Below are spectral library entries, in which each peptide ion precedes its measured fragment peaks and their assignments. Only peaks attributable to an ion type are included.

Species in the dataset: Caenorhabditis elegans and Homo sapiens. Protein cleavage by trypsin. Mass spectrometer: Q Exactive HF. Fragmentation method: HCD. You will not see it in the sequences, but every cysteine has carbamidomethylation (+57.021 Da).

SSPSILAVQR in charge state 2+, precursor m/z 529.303
```
[84.044,8%] <imm Q-NH3>
[86.096,100%] <imm L/I>
[147.076,9%] <a2>
[157.097,11%] <internal-SP-CO>
[167.081,10%] <internal-SP-H2O>
[173.128,5%] <internal-SI-CO>
[175.071,7%] <b2>
[175.119,16%] <y1>
[185.092,21%] <internal-SP>
[201.123,5%] <internal-SI>
[280.166,10%] <internal-PSI-H2O>
[298.175,7%] <internal-PSI>
[402.245,6%] <y3>
[473.283,18%] <y4>
[586.366,27%] <y5>
[699.447,14%] <y6>
[786.478,21%] <y7>
[883.533,7%] <y8>
```
P(correct): 99%

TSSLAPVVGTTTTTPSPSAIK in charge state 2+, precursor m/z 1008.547
```
[169.133,37%] <internal-PV-CO>
[189.087,11%] <b2>
[197.128,40%] <internal-PV>
[201.123,13%] <internal-SL>
[258.108,34%] <b3-H2O>
[268.165,10%] <internal-APV>
[296.196,18%] <internal-PVV>
[371.190,23%] <b4-H2O>
[432.243,10%] <a5>
[442.227,29%] <b5-H2O>
[460.234,10%] <b5>
[515.316,21%] <y5>
[553.300,13%] <internal-PSPSAI>
[699.403,70%] <y7>
[800.450,22%] <y8>
[901.494,25%] <y9>
[1002.543,25%] <y10>
[1103.600,13%] <y11>
[1204.651,15%] <y12>
[1243.640,11%] <y13-H2O>
[1261.650,88%] <y13>
[1360.725,33%] <y14>
[1556.847,100%] <y16>
```
P(correct): 99%